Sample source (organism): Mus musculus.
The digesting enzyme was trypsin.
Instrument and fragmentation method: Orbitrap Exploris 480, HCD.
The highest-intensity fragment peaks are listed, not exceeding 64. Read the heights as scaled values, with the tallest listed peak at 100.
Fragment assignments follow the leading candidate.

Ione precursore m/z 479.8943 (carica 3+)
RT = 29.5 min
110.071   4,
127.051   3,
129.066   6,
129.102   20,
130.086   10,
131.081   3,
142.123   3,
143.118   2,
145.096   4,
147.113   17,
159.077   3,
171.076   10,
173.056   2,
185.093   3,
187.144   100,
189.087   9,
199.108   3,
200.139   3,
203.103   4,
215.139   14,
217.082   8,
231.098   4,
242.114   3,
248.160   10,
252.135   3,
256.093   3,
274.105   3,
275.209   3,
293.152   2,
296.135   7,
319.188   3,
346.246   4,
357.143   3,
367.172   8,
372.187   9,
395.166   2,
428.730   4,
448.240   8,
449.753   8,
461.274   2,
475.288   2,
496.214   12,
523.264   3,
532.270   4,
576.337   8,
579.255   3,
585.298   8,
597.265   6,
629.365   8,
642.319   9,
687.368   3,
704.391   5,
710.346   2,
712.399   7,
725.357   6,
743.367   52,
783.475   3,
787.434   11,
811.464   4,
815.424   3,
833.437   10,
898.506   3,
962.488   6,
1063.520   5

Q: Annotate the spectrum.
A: y1 = 147.113; y2 = 275.209; y3 = 346.246; y4 = 475.288; y5 = 576.337; y6 = 704.391; y7 = 833.437; y8 = 962.488; y9 = 1063.520; y9^2+ = 532.270; b2 = 217.082; b3 = 274.105; y1-H2O = 129.102; y1-NH3 = 130.086; y6-NH3 = 687.368; y7-H2O = 815.424; y9-H2O^2+ = 523.264; b3-H2O = 256.093; b4-H2O = 357.143; a2 = 189.087

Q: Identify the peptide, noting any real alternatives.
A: TN[Deamidated]GTTEEQTEAKK
Posterior probability: 98%
Close rivals: none

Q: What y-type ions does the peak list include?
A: y1, y2, y3, y4, y5, y6, y7, y8 and y9.